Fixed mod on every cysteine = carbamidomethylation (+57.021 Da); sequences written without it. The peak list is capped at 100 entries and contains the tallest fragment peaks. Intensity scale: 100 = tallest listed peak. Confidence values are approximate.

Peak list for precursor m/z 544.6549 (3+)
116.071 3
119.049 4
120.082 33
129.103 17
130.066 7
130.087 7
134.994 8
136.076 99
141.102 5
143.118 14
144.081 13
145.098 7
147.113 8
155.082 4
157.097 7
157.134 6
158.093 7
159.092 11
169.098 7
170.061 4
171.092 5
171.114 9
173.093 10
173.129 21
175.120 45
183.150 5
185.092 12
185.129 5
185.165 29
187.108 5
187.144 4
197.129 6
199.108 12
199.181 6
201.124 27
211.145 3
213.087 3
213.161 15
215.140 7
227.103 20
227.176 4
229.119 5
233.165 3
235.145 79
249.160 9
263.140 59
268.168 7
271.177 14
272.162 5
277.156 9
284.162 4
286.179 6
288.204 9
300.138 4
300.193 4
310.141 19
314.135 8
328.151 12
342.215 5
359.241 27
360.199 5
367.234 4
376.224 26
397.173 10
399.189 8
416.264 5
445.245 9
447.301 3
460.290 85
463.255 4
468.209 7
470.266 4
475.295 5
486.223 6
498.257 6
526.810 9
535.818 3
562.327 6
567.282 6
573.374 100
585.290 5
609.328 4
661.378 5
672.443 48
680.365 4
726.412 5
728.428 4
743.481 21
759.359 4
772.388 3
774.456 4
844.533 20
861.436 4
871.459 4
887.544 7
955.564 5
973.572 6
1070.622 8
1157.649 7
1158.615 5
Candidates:
1. VYLVSPETAVITAIR, high
Modifications: none; Molecular formula: C75H126N18O22; Calculated mass: 1630.9294 Da; Mass error: +8.2 ppm; Matched intensity: 76%; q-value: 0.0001; Protein match: Aconitate hydratase A (acnA, Q1Q0V3); Taxon: Kuenenia stuttgartiensis; Neutral mass: 1630.943 Da; Order taken from the database: V1-Y2
Peak assignments:
ion	m/z
imm. Y	136.076
int. AV-CO	143.118
int. TA-CO	145.098
int. TA-H2O	155.082
int. SP-CO	157.097
int. AI-CO	157.134
y_1-NH3	158.093
int. VS-H2O	169.098
int. AV	171.114
int. TA	173.093
y_1	175.120
int. SP	185.092
int. AI	185.129
int. LV-CO	185.165
int. VS	187.108
int. IT-CO	187.144
int. IT-H2O	197.129
int. PE-CO	199.108
int. LV	213.161
int. IT	215.140
int. PE	227.103
a_2	235.145
int. YL-CO	249.160
b_2	263.140
int. ITA-H2O	268.168
y_2-NH3	271.177
int. TAV	272.162
int. YL	277.156
int. VSP	284.162
int. ITA	286.179
y_2	288.204
int. LVS	300.193
int. PET-H2O	310.141
int. SPE	314.135
int. PET	328.151
y_3-NH3	342.215
y_3	359.241
b_3	376.224
int. PETA	399.189
a_4	447.301
y_4	460.290
int. YLVS	463.255
b_4	475.295
int. PETAV	498.257
y_10-H2O^2+	526.810
y_10^2+	535.818
b_5	562.327
y_5	573.374
y_6	672.443
y_7	743.481
y_8	844.533
b_8-H2O	871.459
y_9-H2O	955.564
y_9	973.572
y_10	1070.622
y_11	1157.649

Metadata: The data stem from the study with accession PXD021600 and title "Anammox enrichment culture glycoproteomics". Organisms in this study: Candidatus Kuenenia stuttgartensis and Candidatus Brocadia sapporoensis. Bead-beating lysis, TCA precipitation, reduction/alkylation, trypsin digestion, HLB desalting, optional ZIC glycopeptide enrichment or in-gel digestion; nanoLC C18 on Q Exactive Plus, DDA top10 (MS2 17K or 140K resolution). Conditions of this sample: material: enrichment culture biomass. enzyme=trypsin. Note that fragmentation was by HCD.